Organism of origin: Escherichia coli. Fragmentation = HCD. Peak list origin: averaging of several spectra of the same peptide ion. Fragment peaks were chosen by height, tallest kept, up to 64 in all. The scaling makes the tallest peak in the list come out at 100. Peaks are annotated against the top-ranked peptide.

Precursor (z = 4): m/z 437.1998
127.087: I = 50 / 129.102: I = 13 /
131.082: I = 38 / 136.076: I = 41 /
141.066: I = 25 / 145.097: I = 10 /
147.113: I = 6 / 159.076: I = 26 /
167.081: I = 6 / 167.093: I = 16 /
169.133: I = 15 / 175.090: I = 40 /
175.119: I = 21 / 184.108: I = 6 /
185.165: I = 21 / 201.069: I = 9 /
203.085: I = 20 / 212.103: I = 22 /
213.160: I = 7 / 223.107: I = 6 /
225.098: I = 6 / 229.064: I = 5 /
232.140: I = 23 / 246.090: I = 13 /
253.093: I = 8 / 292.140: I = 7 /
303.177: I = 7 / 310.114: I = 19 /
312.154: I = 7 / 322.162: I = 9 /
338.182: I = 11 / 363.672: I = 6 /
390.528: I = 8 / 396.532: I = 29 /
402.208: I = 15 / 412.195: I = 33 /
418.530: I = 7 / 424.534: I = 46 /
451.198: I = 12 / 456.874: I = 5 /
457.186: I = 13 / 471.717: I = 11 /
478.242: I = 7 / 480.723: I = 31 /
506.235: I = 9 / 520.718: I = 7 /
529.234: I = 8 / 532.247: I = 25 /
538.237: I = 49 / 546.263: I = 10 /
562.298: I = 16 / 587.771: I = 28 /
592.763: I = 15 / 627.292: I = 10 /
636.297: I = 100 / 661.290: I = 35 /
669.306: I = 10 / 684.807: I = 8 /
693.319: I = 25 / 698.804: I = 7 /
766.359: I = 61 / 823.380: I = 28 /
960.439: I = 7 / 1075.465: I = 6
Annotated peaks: 175.119 -> y1 +R, 232.140 -> y2 +G, 532.247 -> y6, 363.672 -> y7^2 +H[Carbamidomethyl], 823.380 -> y8 +P, 412.195 -> y8^2, 960.439 -> y9 +H, 480.723 -> y9^2, 1075.465 -> y10 +D, 538.237 -> y10^2, 587.771 -> y11^2 +V, 159.076 -> b2 +GT, 471.717 -> y9-H2O^2, 529.234 -> y10-H2O^2, 141.066 -> b2-H2O, 212.103 -> b3-H2O, 457.186 -> b5-H2O, 131.082 -> a2, 175.090 -> int(AM-CO), 203.085 -> int(AM), 225.098 -> int(DH-CO), 246.090 -> int(MN), 253.093 -> int(DH), 292.140 -> int(PH[Carbamidomethyl]), 312.154 -> int(PVD), 546.263 -> int(PVDHP)
Interpretation: GTAMNPVDHPH[Carbamidomethyl]GGGEGR
Confidence in the match: 70%
Other contenders: GTAMNPVDH[Carbamidomethyl]PHGGGEGR - 20%; GTAMNPVDHPHGGGE[Carbamidomethyl]GR - 5%
The fragments leave the site open.
From protein: Large ribosomal subunit protein uL2 (rplB, P60422)
Species: Escherichia coli